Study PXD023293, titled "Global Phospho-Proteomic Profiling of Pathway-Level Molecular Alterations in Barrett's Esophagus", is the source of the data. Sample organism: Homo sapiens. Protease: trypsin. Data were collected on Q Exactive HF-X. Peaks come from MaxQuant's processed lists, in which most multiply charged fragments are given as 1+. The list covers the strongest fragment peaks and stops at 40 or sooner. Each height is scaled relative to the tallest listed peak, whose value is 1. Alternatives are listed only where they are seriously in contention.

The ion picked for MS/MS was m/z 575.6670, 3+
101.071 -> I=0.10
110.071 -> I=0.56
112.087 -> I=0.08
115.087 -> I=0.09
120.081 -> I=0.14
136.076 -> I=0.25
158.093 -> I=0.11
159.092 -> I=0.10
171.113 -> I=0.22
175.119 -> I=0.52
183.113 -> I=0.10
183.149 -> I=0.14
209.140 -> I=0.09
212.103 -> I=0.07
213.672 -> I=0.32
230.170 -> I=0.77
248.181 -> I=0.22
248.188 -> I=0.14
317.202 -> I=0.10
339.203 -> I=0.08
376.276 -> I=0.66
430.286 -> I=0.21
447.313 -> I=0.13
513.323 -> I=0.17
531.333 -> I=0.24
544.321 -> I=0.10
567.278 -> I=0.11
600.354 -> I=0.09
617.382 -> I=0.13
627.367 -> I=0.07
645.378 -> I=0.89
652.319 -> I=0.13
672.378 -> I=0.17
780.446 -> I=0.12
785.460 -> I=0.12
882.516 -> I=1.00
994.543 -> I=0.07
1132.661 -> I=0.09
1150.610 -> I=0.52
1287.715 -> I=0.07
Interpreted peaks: {"y1 +R": 175.12, "y4 +QQL": 544.32, "y5 +Q": 672.38, "y6 +I": 785.46, "y7 +P": 882.52, "b1 +(tmt)-S": 317.20, "b2 +L": 430.29, "b3 +T": 531.33, "b4 +N": 645.38, "y1-NH3": 158.09, "b3-H2O": 513.32, "b4-H2O": 627.37, "a4": 617.38, "internal-PIQ": 339.20, "imm(Q)": 101.07, "imm(R-NH3)": 112.09, "tag ion": 230.17}
Proposed sequence: (tmt)-SLTNPTPIQQQLR (confidence 99%)
Modified residues: a TMT 6/10/11-plex tag on the N-terminus
Chemical formula: C72[13C]4H130N21[15N]O23
Cleavages seen: 9 of 12
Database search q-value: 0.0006
Protein: Ras GTPase-activating protein nGAP (RASAL2, Q9UJF2)
Taxon: Homo sapiens
Precursor neutral mass: 1723.979 Da